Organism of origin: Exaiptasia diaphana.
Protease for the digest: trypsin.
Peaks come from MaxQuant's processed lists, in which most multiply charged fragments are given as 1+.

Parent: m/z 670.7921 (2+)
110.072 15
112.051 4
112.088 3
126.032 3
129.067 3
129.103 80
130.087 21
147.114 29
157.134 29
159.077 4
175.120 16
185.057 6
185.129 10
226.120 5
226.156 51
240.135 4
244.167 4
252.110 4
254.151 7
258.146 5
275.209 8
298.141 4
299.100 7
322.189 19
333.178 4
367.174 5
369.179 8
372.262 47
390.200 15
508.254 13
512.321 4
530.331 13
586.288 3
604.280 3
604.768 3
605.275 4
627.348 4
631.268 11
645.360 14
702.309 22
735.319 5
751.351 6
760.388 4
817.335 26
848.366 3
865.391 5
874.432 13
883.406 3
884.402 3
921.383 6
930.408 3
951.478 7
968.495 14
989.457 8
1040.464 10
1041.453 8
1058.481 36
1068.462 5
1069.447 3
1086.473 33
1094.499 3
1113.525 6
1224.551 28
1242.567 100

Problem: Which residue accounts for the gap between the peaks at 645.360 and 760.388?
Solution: The interval measures 115.028 and matches aspartate (D), residue mass 115.027.

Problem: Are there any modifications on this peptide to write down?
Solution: Yes, the peptide has phosphorylation on S3.

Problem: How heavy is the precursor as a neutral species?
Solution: The value is 1339.570 Da, the product of (m/z − 1.00728) and 2.

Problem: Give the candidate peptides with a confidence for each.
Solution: ALS(ph)DNDDGTPKK [99%]

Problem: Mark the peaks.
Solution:
129.103  y1-H2O
130.087  y1-NH3
147.114  y1
157.134  a2
185.129  b2
254.151  b3-H3PO4
275.209  y2
369.179  b4-H3PO4
372.262  y3
512.321  y5-H2O
530.331  y5
586.288  y11-H3PO4²⁺
627.348  y6-H2O
645.360  y6
760.388  y7
874.432  y8
989.457  y9
1058.481  y10-H3PO4

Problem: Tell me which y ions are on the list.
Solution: y1, y2, y3, y5, y6, y7, y8 and y9.

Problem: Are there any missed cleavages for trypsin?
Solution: 1, namely after K11.

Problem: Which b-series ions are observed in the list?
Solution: b2.